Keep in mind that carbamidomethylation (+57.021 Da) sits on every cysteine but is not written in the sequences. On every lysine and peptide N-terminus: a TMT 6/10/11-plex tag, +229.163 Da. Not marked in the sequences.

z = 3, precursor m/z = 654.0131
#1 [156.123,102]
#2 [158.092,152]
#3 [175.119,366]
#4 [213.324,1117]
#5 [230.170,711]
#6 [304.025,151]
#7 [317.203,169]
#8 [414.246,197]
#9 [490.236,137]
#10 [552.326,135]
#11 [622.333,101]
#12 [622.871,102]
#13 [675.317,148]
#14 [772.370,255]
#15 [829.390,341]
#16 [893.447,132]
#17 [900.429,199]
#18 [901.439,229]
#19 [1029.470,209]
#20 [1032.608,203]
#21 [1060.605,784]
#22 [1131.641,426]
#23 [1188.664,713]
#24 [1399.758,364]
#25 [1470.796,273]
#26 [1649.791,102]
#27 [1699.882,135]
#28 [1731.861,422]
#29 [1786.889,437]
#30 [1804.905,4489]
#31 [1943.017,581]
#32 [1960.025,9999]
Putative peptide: SGAKEEAGPGGAGGGGSR
Est. probability: 99%
Lower-ranked matches: none
Chemical formula: C74[13C]8H136N24[15N]2O29
Calculated mass: 1959.0176 Da
Matched intensity: 65%
Cleavages seen: 9 of 17
From protein: Splicing factor, suppressor of white-apricot homolog (SFSWAP, Q12872)
Taxon: Homo sapiens
Observed mass: 1959.017 Da
Order not shown by the fragments: G2-E5, G13-S17
Fragment matches: 158.092 = y1-NH3, 175.119 = y1, 230.170 = cleaved tag, 317.203 = b1, 490.236 = y6, 675.317 = y9, 772.370 = y10, 829.390 = y11, 900.429 = y12, 1029.470 = y13, 1032.608 = a6, 1060.605 = b6, 1131.641 = b7, 1188.664 = b8, 1399.758 = b11, 1470.796 = b12, 1960.025 = p

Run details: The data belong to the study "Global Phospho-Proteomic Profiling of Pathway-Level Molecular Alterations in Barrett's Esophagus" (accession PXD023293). Sample from Homo sapiens. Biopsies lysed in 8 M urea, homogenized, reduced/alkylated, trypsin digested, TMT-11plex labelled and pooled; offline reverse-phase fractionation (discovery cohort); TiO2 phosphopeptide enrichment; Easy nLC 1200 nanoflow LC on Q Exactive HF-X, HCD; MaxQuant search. Sample conditions: material: esophageal biopsy; multiplexed: Barrett's esophagus, paired adjacent normal and non-Barrett's control biopsies. Enzyme: trypsin. Acquisition was done on Q Exactive HF-X. Peaks come from MaxQuant's processed lists, in which most multiply charged fragments are given as 1+.